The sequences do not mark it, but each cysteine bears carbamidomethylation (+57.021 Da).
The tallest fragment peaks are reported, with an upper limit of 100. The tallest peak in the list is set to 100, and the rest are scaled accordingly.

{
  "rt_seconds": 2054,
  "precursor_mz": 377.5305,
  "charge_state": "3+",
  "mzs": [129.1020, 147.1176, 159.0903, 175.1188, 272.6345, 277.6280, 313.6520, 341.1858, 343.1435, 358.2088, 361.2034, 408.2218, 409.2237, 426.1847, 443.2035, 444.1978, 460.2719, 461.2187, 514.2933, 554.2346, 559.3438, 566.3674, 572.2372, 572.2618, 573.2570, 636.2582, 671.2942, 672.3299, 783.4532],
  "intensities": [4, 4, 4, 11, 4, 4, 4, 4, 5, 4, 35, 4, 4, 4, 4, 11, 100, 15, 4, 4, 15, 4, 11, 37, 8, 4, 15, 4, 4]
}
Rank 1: [Acetyl]-HYTQVVWR
Match probability: 85%
Modified residues: acetylation on the N-terminus | Molecular formula: C53H75N15O13 | Matched intensity: 65% | Backbone bonds with an ion: 6 of 7
Ions assigned: y1 = 175.1188, y2 = 361.2034, y3 = 460.2719, y4 = 559.3438, b2 = 343.1435, b3 = 444.1978, b4 = 572.2372, b5 = 671.2942, b3-18 = 426.1847, b4-18 = 554.2346, b4-18^2 = 277.6280, immonium W = 159.0903

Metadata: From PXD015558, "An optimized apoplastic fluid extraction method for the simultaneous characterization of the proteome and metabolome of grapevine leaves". Sample organism: Vitis vinifera. The protein sample was treated with trypsin for digestion. Which instrument? TripleTOF 6600.